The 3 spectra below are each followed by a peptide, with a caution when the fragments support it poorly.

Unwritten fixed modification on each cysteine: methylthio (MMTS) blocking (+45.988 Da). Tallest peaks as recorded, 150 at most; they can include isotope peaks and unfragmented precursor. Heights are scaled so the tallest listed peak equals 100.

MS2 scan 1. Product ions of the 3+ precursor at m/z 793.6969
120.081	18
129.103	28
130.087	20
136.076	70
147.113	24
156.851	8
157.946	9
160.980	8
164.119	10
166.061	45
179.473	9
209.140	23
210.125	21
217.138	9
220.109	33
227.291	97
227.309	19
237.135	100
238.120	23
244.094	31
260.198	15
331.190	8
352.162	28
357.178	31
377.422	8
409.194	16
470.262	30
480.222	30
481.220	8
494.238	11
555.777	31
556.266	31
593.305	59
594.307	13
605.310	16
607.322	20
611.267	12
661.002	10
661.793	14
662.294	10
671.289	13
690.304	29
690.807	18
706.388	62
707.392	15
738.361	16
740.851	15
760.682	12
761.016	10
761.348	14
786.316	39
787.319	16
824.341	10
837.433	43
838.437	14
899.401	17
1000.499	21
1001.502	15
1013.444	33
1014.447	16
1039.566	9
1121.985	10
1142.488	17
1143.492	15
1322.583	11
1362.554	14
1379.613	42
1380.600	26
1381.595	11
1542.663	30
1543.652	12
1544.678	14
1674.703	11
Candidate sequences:
1) VHDQILMYGT(-18.01)PENLDDFCLK: toss-up, 50%
2) VHDQILMYGTPE(-18.01)NLDDFCLK: long shot, 25%
The peaks do not settle the modification site.
Measured neutral mass: 2378.069 Da
Interpreted peaks, taking the likeliest candidate: imm F at 120.081; y1-H2O at 129.103; y1-NH3 at 130.087; imm Y at 136.076; y1 at 147.113; a2 at 209.140; GT(-18.01)P-H2O internal at 220.109; b2 at 237.135; GT(-18.01)P internal at 238.120; DQ internal at 244.094; y2 at 260.198; b3 at 352.162; DQI internal at 357.178; y3 at 409.194; DQIL internal at 470.262; b4 at 480.222; HDQI internal at 494.238; y4 at 556.266; b5 at 593.305; b5 isotope at 594.307; y10-H2O++ at 611.267; y11++ at 661.793; y11++ isotope at 662.294; y5 at 671.289; y12++ at 690.304; y12++ isotope at 690.807; b6 at 706.388; b6 isotope at 707.392; b13++ at 740.851; y19+++ at 760.682; y19+++ isotope at 761.016; y19+++ 2nd isotope at 761.348; y6 at 786.316; y6 isotope at 787.319; b7 at 837.433; b7 isotope at 838.437; y7 at 899.401; b8 at 1000.499; b8 isotope at 1001.502; y8 at 1013.444; y8 isotope at 1014.447; y9 at 1142.488; y9 isotope at 1143.492; y11 at 1322.583; y12 at 1379.613; y13 at 1542.663

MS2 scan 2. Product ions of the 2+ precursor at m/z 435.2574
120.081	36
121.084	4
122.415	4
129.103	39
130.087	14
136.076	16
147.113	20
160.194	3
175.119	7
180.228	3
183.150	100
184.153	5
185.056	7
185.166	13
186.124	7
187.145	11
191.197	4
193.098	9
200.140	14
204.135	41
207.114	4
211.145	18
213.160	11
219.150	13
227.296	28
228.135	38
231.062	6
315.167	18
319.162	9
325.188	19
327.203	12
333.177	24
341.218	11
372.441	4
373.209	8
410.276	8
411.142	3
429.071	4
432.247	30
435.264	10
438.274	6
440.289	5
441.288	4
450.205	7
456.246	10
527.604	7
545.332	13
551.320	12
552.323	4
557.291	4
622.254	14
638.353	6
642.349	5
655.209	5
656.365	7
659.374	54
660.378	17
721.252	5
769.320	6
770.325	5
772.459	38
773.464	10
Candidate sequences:
1) PLNIVEGK: near certain, 99%
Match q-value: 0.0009
Measured neutral mass: 868.500 Da
Interpreted peaks: y1-H2O at 129.103; y1-NH3 at 130.087; y1 at 147.113; a2 at 183.150; a2 isotope at 184.153; IV-CO internal at 185.166; y2-H2O at 186.124; LN-CO internal at 200.140; y2 at 204.135; b2 at 211.145; IV internal at 213.160; LN internal at 228.135; y3-H2O at 315.167; b3 at 325.188; NIV internal at 327.203; y3 at 333.177; LNI internal at 341.218; a4 at 410.276; y4 at 432.247; b4 at 438.274; LNIV internal at 440.289; NIVE internal at 456.246; y5 at 545.332; y6-NH3 at 642.349; y6 at 659.374; y6 isotope at 660.378; y7 at 772.459; y7 isotope at 773.464

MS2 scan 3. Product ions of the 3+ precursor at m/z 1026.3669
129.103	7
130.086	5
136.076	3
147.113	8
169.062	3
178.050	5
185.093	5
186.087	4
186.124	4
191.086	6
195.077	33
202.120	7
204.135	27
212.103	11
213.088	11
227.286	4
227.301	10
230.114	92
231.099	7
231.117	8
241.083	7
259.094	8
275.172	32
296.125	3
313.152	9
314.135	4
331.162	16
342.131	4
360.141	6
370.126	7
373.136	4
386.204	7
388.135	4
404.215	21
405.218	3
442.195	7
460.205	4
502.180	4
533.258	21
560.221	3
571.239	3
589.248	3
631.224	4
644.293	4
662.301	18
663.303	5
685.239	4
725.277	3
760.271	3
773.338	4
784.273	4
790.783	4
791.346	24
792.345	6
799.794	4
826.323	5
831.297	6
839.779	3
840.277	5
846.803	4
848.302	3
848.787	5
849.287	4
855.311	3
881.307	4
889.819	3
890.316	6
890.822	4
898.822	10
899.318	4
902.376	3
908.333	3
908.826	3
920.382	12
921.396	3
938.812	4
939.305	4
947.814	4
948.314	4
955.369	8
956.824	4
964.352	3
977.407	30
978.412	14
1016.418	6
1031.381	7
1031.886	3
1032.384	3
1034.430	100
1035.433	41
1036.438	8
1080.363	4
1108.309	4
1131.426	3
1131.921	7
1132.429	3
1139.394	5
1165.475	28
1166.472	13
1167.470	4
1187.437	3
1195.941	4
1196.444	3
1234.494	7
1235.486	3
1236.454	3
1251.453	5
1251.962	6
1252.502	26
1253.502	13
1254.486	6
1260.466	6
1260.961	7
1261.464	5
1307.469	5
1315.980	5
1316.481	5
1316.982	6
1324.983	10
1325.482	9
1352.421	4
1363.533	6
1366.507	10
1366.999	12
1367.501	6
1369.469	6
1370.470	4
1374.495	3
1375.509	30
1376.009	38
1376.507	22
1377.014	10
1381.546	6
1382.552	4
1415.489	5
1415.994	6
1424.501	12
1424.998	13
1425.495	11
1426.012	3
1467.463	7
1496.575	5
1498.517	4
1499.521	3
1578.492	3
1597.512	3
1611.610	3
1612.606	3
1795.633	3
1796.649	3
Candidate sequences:
1) TQTEEEAEHES(+79.97)DDDESMGGEEEEEAGK: very likely, 95%
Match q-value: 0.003
Measured neutral mass: 3076.079 Da
Interpreted peaks: y1-H2O at 129.103; y1-NH3 at 130.086; y1 at 147.113; y2-H2O at 186.124; a2 at 202.120; y2 at 204.135; b2-H2O at 212.103; b2-NH3 at 213.088; b2 at 230.114; TE internal at 231.099; b2 isotope at 231.117; EE-H2O internal at 241.083; EE internal at 259.094; y3 at 275.172; b3-H2O at 313.152; b3-NH3 at 314.135; b3 at 331.162; TEE-H2O internal at 342.131; TEE internal at 360.141; EEE-H2O internal at 370.126; GGEE internal at 373.136; y4-H2O at 386.204; EEE internal at 388.135; y4 at 404.215; y4 isotope at 405.218; b4-H2O at 442.195; b4 at 460.205; y5 at 533.258; b5-H2O at 571.239; b5 at 589.248; y6-H2O at 644.293; y6 at 662.301; y6 isotope at 663.303; y7-H2O at 773.338; y7 at 791.346; y7 isotope at 792.345; b14-H3PO4++ at 799.794; b14-H2O++ at 839.779; b14-H2O++ isotope at 840.277; b14++ at 848.787; b14++ isotope at 849.287; y16-NH3++ at 855.311; y8-H2O at 902.376; y8 at 920.382; y17-NH3++ at 938.812; b16-H2O++ at 947.814; b16-H2O++ isotope at 948.314; b16++ at 956.824; y9 at 977.407; y9 isotope at 978.412; y10-H2O at 1016.418; y19-H3PO4++ at 1031.381; y19-H3PO4++ isotope at 1031.886; y19-H3PO4++ 2nd isotope at 1032.384; y10 at 1034.430; y10 isotope at 1035.433; y10 2nd isotope at 1036.438; y19++ at 1080.363; y21-H3PO4++ at 1131.426; y21-H3PO4++ isotope at 1131.921; y21-H3PO4++ 2nd isotope at 1132.429; y11 at 1165.475; y11 isotope at 1166.472; y11 2nd isotope at 1167.470; y22-H3PO4++ at 1195.941; y22-H3PO4++ isotope at 1196.444; y12-H2O at 1234.494; y12 at 1252.502; y12 isotope at 1253.502; y23-H3PO4++ at 1260.466; y23-H3PO4++ isotope at 1260.961; y23-H3PO4++ 2nd isotope at 1261.464; y24-H3PO4++ at 1324.983; y24-H3PO4++ isotope at 1325.482; y13-H2O at 1363.533; y25-H3PO4++ at 1375.509; y25-H3PO4++ isotope at 1376.009; y25-H3PO4++ 2nd isotope at 1376.507; y25-H3PO4++ 3rd isotope at 1377.014; y13 at 1381.546; y13 isotope at 1382.552; y25-H2O++ at 1415.489; y25-H2O++ isotope at 1415.994; y25++ at 1424.501; y25++ isotope at 1424.998; y25++ 2nd isotope at 1425.495; y14 at 1496.575; y15 at 1611.610; y15 isotope at 1612.606

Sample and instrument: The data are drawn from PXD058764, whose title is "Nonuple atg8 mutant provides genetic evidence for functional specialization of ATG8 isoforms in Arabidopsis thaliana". Organism(s): Arabidopsis thaliana. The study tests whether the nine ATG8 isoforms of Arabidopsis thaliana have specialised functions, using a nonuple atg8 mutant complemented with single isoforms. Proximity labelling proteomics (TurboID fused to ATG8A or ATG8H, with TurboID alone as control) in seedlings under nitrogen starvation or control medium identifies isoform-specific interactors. Seedlings in ½ MS or nitrogen-free ½ MS overnight, 50 µM biotin 1 h; streptavidin pull-down, on-bead trypsin digestion; nanoLC C18 120 min gradient, Orbitrap Exploris 480 DDA with FAIMS (CV −45/−60/−75 V). Conditions of this sample: strain: Col-0; material: seedlings, 7-day-old; extract: streptavidin pull-down of biotinylated proteins, on-bead trypsin digest. Protein cleavage by trypsin. Spectra from Orbitrap Exploris 480, fragmentation method HCD.